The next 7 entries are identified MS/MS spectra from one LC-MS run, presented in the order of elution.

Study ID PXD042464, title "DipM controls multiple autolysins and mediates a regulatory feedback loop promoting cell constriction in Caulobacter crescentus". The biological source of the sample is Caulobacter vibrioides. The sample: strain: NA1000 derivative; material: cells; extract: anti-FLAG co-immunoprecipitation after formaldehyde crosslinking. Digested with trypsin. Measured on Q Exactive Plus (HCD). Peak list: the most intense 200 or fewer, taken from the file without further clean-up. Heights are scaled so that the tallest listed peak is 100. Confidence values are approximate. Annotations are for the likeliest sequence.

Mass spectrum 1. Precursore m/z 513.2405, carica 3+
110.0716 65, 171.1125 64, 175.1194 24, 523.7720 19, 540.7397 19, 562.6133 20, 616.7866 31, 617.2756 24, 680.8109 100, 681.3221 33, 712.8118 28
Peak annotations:
175.1194: y1 +R
540.7397: y9++
712.8118: y13++
171.1125: b2 +LG
680.8109: y13-CH4SO++
Suggested sequence: LGATDM(ox)NGTTNRDR
Chance of being right: 90%
Error: +3.0 ppm
Species: Caulobacter vibrioides
Residues whose order the peaks leave open: A3-D5, M6-D13

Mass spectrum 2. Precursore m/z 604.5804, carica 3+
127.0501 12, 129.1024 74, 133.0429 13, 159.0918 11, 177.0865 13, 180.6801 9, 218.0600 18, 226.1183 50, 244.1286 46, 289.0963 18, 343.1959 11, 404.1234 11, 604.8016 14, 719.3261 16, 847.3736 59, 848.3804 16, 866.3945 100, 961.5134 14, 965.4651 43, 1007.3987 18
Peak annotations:
177.0865: y2 +SA
847.3736: y8
1007.3987: y9 +C(cam)
218.0600: b2 +C(cam)G
289.0963: b3 +A
404.1234: b4 +D
133.0429: a1
159.0918: W immonium
848.3804: y8 isotope
Suggested sequence: C(cam)GADWSKC(cam)PC(cam)REGASA
Chance of being right: 90%
Error: +0.5 ppm
Species: Caulobacter vibrioides
Residues whose order the peaks leave open: C1-G2, W5-K7, P9-A14, S15-A16

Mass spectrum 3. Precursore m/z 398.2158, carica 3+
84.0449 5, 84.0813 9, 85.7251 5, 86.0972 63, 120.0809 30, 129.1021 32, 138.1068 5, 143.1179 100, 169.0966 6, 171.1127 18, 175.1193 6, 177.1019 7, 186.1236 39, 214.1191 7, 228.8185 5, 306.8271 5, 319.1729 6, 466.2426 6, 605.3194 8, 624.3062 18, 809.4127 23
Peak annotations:
138.1068: y2++ +KK
605.3194: y6
809.4127: y8 +GF
171.1127: b2 +GL
129.1021: y1-H2O
143.1179: a2
186.1236: internal NV-CO
214.1191: internal NV
84.0449: E-H2O immonium
84.0813: K-NH3 immonium
86.0972: L/I immonium
120.0809: F immonium
Suggested sequence: GLNVGFSGGEKK
Chance of being right: 90%
Error: +0.7 ppm
Species: Caulobacter vibrioides
Residues whose order the peaks leave open: G1-L2, N3-V4, G5-F6, S7-E10

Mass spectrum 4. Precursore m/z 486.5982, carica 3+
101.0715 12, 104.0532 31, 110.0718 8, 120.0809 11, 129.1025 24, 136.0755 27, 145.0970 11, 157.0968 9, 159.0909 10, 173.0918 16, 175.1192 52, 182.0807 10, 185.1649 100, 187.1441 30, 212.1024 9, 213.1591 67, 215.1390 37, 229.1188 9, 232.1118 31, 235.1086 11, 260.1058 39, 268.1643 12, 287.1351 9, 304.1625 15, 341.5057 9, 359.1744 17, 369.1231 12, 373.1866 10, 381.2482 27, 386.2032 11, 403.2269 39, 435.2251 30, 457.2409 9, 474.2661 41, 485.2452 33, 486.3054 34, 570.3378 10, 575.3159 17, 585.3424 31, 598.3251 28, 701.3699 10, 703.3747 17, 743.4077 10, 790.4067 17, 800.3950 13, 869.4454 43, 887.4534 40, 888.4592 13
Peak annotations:
175.1192: y1 +R
304.1625: y2 +E
403.2269: y3 +V
474.2661: y4 +A
575.3159: y5 +T
703.3747: y7 +GA
790.4067: y8 +S
887.4534: y9 +P
213.1591: b2 +VI
287.1351: y2-NH3
386.2032: y3-NH3
457.2409: y4-NH3
869.4454: y9-H2O
435.2251: y9-H2O++
185.1649: a2
145.0970: internal AT-CO
173.0918: internal AT
229.1188: internal VE
232.1118: internal VC(cam)-CO
260.1058: internal VC(cam)
359.1744: internal VC(cam)V
888.4592: y9 isotope
Suggested sequence: VIVC(cam)VPSGATAVER
Chance of being right: 99%
Error: +1.4 ppm
Species: Caulobacter vibrioides
Residues whose order the peaks leave open: V1-I2, V3-V5, G8-A9

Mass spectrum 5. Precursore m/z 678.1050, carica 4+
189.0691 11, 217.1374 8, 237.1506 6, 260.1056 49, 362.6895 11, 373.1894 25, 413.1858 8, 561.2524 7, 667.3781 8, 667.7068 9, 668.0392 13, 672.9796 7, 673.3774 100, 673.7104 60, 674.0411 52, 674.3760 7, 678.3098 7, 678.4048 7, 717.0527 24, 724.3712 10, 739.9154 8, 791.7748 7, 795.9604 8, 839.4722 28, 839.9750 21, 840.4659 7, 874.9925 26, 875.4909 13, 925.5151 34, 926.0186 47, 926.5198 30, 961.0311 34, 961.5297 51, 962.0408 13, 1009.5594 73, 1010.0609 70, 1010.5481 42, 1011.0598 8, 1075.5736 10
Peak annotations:
724.3712: y6
362.6895: y6++
795.9604: y14++
839.4722: y15++ +S
874.9925: y16++ +A
925.5151: y17++ +T
961.0311: y18++ +A
1009.5594: y19++ +P
673.3774: y19+++
717.0527: y20+++ +M
189.0691: b2 +GM
561.2524: b5 +MQL
260.1056: internal MQ
373.1894: internal MQL
673.7104: y19+++ isotope
674.0411: y19+++ 2nd isotope
674.3760: y19+++ 3rd isotope
839.9750: y15++ isotope
875.4909: y16++ isotope
926.0186: y17++ isotope
926.5198: y17++ 2nd isotope
961.5297: y18++ isotope
1010.0609: y19++ isotope
Suggested sequence: GMMQLMPATASLVARKLGEPHSIDR
Chance of being right: 90%
Error: -0.6 ppm
Species: Caulobacter vibrioides
Residues whose order the peaks leave open: G1-M2, M3-L5, L12-E19, P20-R25

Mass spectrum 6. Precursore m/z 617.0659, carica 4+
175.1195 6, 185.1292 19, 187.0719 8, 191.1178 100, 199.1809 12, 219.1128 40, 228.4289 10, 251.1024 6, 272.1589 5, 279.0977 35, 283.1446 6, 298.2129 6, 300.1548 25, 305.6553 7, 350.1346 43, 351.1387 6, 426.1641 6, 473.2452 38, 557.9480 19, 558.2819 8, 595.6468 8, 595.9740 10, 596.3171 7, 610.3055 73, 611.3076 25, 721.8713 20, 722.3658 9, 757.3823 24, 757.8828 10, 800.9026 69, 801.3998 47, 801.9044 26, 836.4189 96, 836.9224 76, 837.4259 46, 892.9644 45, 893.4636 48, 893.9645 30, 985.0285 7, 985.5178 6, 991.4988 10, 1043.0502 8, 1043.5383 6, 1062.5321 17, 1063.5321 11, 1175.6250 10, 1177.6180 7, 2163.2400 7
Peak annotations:
175.1195: y1 +R
473.2452: y5
610.3055: y6 +H
305.6553: y6++
721.8713: y13++
757.3823: y14++ +A
800.9026: y15++ +S
836.4189: y16++ +A
557.9480: y16+++
892.9644: y17++ +L
595.6468: y17+++
985.0285: y19++ +AL
219.1128: b2 +AF
1062.5321: b11-H2O
191.1178: a2
185.1292: internal AL
187.0719: internal DA
251.1024: internal YD-CO
272.1589: internal LAS
279.0977: internal YD
298.2129: internal ALL
300.1548: internal DAL
350.1346: internal YDA
426.1641: internal FYD
351.1387: internal YDA isotope
558.2819: y16+++ isotope
611.3076: y6 isotope
757.8828: y14++ isotope
801.3998: y15++ isotope
801.9044: y15++ 2nd isotope
836.9224: y16++ isotope
837.4259: y16++ 2nd isotope
893.4636: y17++ isotope
893.9645: y17++ 2nd isotope
1063.5321: b11-H2O isotope
Suggested sequence: AFYDALLASAGFRPLFDHPSGGR
Chance of being right: 90%
Error: +2.3 ppm
Species: Caulobacter vibrioides
Residues whose order the peaks leave open: A1-F2, Y3-D4, A5-L6, G11-D17, P19-G22

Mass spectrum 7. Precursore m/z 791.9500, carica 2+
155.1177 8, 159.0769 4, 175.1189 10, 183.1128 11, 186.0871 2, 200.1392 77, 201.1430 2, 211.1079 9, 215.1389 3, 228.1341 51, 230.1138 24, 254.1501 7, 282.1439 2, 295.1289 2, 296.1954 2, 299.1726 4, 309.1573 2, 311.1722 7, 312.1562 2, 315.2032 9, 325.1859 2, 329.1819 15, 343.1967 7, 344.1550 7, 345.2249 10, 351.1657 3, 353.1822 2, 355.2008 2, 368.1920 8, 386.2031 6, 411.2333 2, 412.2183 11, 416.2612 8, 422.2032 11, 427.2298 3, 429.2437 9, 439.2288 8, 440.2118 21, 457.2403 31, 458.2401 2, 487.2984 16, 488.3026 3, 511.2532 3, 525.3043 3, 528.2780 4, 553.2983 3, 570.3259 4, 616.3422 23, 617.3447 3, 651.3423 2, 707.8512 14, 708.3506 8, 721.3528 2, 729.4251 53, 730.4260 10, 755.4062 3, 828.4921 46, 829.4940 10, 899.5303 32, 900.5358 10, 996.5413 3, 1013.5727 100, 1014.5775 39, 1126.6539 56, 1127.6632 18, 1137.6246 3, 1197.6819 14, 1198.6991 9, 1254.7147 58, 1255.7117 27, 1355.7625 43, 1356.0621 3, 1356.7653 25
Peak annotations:
175.1189: y1 +R
345.2249: y3 +GL
416.2612: y4 +A
487.2984: y5 +A
616.3422: y6 +E
729.4251: y7 +I
828.4921: y8 +V
899.5303: y9 +A
1013.5727: y10 +N
1126.6539: y11 +I
1254.7147: y13 +GA
1355.7625: y14 +T
228.1341: b2 +NL
329.1819: b3 +T
386.2031: b4 +G
457.2403: b5 +A
570.3259: b6 +I
755.4062: b8 +NA
996.5413: y10-NH3
211.1079: b2-NH3
311.1722: b3-H2O
312.1562: b3-NH3
368.1920: b4-H2O
439.2288: b5-H2O
440.2118: b5-NH3
553.2983: b6-NH3
200.1392: a2
429.2437: a5
159.0769: internal TG
186.0871: internal NA
215.1389: internal LT
230.1138: internal TGA
299.1726: internal AIN
343.1967: internal LTGA
201.1430: a2 isotope
458.2401: b5 isotope
488.3026: y5 isotope
617.3447: y6 isotope
730.4260: y7 isotope
829.4940: y8 isotope
900.5358: y9 isotope
1014.5775: y10 isotope
1127.6632: y11 isotope
1255.7117: y13 isotope
1356.7653: y14 isotope
Suggested sequence: NLTGAINAVIEAAGLR
Chance of being right: 99%
Error: +1.0 ppm
Species: Caulobacter vibrioides
Residues whose order the peaks leave open: N1-L2, G14-L15